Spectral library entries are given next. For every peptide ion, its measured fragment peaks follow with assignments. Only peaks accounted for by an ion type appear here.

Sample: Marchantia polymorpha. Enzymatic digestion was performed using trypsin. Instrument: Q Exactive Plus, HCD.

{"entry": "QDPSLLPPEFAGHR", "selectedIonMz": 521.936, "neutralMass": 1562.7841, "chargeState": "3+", "peak_list": [
  {"mz": 101.071, "rel": 6, "assignment": "a1"},
  {"mz": 102.055, "rel": 5, "assignment": "imm E"},
  {"mz": 120.081, "rel": 36, "assignment": "imm F"},
  {"mz": 157.096, "rel": 5, "assignment": "internal PS-28"},
  {"mz": 167.081, "rel": 6, "assignment": "internal PS-18"},
  {"mz": 175.119, "rel": 25, "assignment": "y1"},
  {"mz": 185.091, "rel": 11, "assignment": "internal PS"},
  {"mz": 195.113, "rel": 5, "assignment": "internal PP"},
  {"mz": 199.107, "rel": 6, "assignment": "internal PE-28"},
  {"mz": 199.180, "rel": 55, "assignment": "internal LL-28"},
  {"mz": 201.123, "rel": 5, "assignment": "internal SL"},
  {"mz": 216.098, "rel": 9, "assignment": "a2"},
  {"mz": 226.082, "rel": 9, "assignment": "b2-18"},
  {"mz": 227.066, "rel": 8, "assignment": "b2-17"},
  {"mz": 227.101, "rel": 9, "assignment": "internal PE"},
  {"mz": 227.175, "rel": 30, "assignment": "internal LL"},
  {"mz": 244.092, "rel": 13, "assignment": "b2"},
  {"mz": 280.165, "rel": 17, "assignment": "internal PSL-18"},
  {"mz": 294.155, "rel": 5, "assignment": "y5^2"},
  {"mz": 298.175, "rel": 24, "assignment": "internal PSL"},
  {"mz": 324.154, "rel": 9, "assignment": "internal PPE"},
  {"mz": 369.198, "rel": 9, "assignment": "y3"},
  {"mz": 407.203, "rel": 30, "assignment": "y7^2"},
  {"mz": 411.150, "rel": 5, "assignment": "b4-17"},
  {"mz": 411.259, "rel": 7, "assignment": "internal PSLL"},
  {"mz": 440.235, "rel": 12, "assignment": "y4"},
  {"mz": 455.729, "rel": 100, "assignment": "y8^2"},
  {"mz": 541.262, "rel": 10, "assignment": "b5"},
  {"mz": 587.303, "rel": 25, "assignment": "y5"},
  {"mz": 636.334, "rel": 10, "assignment": "b6-18"},
  {"mz": 654.346, "rel": 18, "assignment": "b6"},
  {"mz": 716.344, "rel": 12, "assignment": "y6"},
  {"mz": 813.398, "rel": 66, "assignment": "y7"},
  {"mz": 910.451, "rel": 42, "assignment": "y8"}
]}
Estimated confidence: 0.99

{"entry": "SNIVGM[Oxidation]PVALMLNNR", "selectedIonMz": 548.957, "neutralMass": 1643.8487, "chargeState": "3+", "peak_list": [
  {"mz": 104.053, "rel": 9, "assignment": "imm M"},
  {"mz": 169.133, "rel": 54, "assignment": "internal PV-28"},
  {"mz": 174.087, "rel": 7, "assignment": "a2"},
  {"mz": 175.118, "rel": 17, "assignment": "y1"},
  {"mz": 185.055, "rel": 13, "assignment": "b2-17"},
  {"mz": 185.165, "rel": 10, "assignment": "internal IV-28"},
  {"mz": 197.128, "rel": 9, "assignment": "internal PV"},
  {"mz": 200.139, "rel": 4, "assignment": "internal NI-28"},
  {"mz": 202.082, "rel": 100, "assignment": "b2"},
  {"mz": 205.063, "rel": 10, "assignment": "internal GM[Oxidation]"},
  {"mz": 213.159, "rel": 4, "assignment": "internal IV"},
  {"mz": 228.134, "rel": 4, "assignment": "internal NI"},
  {"mz": 268.164, "rel": 13, "assignment": "internal PVA"},
  {"mz": 270.179, "rel": 6, "assignment": "internal IVG"},
  {"mz": 287.171, "rel": 7, "assignment": "a3"},
  {"mz": 304.131, "rel": 13, "assignment": "internal VGM[Oxidation]"},
  {"mz": 315.165, "rel": 28, "assignment": "b3"},
  {"mz": 386.175, "rel": 7, "assignment": "y3-17"},
  {"mz": 397.206, "rel": 5, "assignment": "b4-17"},
  {"mz": 401.183, "rel": 4, "assignment": "internal VGM[Oxidation]P"},
  {"mz": 403.203, "rel": 19, "assignment": "y3"},
  {"mz": 414.232, "rel": 7, "assignment": "b4"},
  {"mz": 417.217, "rel": 10, "assignment": "internal IVGM[Oxidation]"},
  {"mz": 471.254, "rel": 6, "assignment": "b5"},
  {"mz": 499.259, "rel": 4, "assignment": "y4-17"},
  {"mz": 514.288, "rel": 8, "assignment": "y9^2"},
  {"mz": 516.287, "rel": 46, "assignment": "y4"},
  {"mz": 601.266, "rel": 8, "assignment": "b6-17"},
  {"mz": 618.290, "rel": 11, "assignment": "b6"},
  {"mz": 647.327, "rel": 52, "assignment": "y5"},
  {"mz": 760.411, "rel": 42, "assignment": "y6"},
  {"mz": 831.447, "rel": 98, "assignment": "y7"},
  {"mz": 930.514, "rel": 5, "assignment": "y8"},
  {"mz": 1027.568, "rel": 32, "assignment": "y9"}
]}
Estimated confidence: 0.99

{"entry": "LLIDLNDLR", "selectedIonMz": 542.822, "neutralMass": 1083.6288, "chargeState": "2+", "peak_list": [
  {"mz": 158.091, "rel": 2, "assignment": "y1-17"},
  {"mz": 175.118, "rel": 15, "assignment": "y1"},
  {"mz": 199.180, "rel": 99, "assignment": "a2"},
  {"mz": 201.122, "rel": 6, "assignment": "internal ID-28"},
  {"mz": 227.175, "rel": 58, "assignment": "b2"},
  {"mz": 229.118, "rel": 7, "assignment": "internal ID"},
  {"mz": 271.176, "rel": 2, "assignment": "y2-17"},
  {"mz": 288.202, "rel": 39, "assignment": "y2"},
  {"mz": 342.200, "rel": 6, "assignment": "internal LID"},
  {"mz": 343.160, "rel": 2, "assignment": "internal DLN"},
  {"mz": 403.229, "rel": 2, "assignment": "y3"},
  {"mz": 429.736, "rel": 3, "assignment": "y7^2"},
  {"mz": 455.284, "rel": 3, "assignment": "b4"},
  {"mz": 517.271, "rel": 10, "assignment": "y4"},
  {"mz": 630.355, "rel": 35, "assignment": "y5"},
  {"mz": 728.357, "rel": 3, "assignment": "y6-17"},
  {"mz": 745.381, "rel": 68, "assignment": "y6"},
  {"mz": 841.437, "rel": 3, "assignment": "y7-17"},
  {"mz": 858.465, "rel": 100, "assignment": "y7"},
  {"mz": 971.552, "rel": 13, "assignment": "y8"}
]}
Estimated confidence: 0.99

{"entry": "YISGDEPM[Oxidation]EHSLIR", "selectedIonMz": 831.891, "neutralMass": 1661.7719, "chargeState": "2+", "peak_list": [
  {"mz": 136.075, "rel": 50, "assignment": "imm Y"},
  {"mz": 175.119, "rel": 41, "assignment": "y1"},
  {"mz": 249.159, "rel": 100, "assignment": "a2"},
  {"mz": 260.088, "rel": 7, "assignment": "internal SGD"},
  {"mz": 277.154, "rel": 35, "assignment": "b2"},
  {"mz": 389.129, "rel": 9, "assignment": "internal SGDE"},
  {"mz": 467.758, "rel": 10, "assignment": "y8-64^2"},
  {"mz": 488.319, "rel": 8, "assignment": "y4"},
  {"mz": 499.755, "rel": 25, "assignment": "y8^2"},
  {"mz": 555.272, "rel": 21, "assignment": "y9-18^2"},
  {"mz": 625.379, "rel": 13, "assignment": "y5"},
  {"mz": 650.301, "rel": 13, "assignment": "y11^2"},
  {"mz": 661.818, "rel": 30, "assignment": "y12-64^2"},
  {"mz": 693.821, "rel": 48, "assignment": "y12^2"},
  {"mz": 750.354, "rel": 15, "assignment": "y13^2"},
  {"mz": 799.891, "rel": 39, "assignment": "prec-64^2"},
  {"mz": 822.903, "rel": 14, "assignment": "prec-18^2"},
  {"mz": 934.511, "rel": 38, "assignment": "y8-64"},
  {"mz": 998.505, "rel": 46, "assignment": "y8"},
  {"mz": 1127.532, "rel": 16, "assignment": "y9"},
  {"mz": 1242.566, "rel": 7, "assignment": "y10"},
  {"mz": 1299.584, "rel": 10, "assignment": "y11"},
  {"mz": 1322.627, "rel": 35, "assignment": "y12-64"},
  {"mz": 1386.641, "rel": 53, "assignment": "y12"}
]}
Estimated confidence: 0.99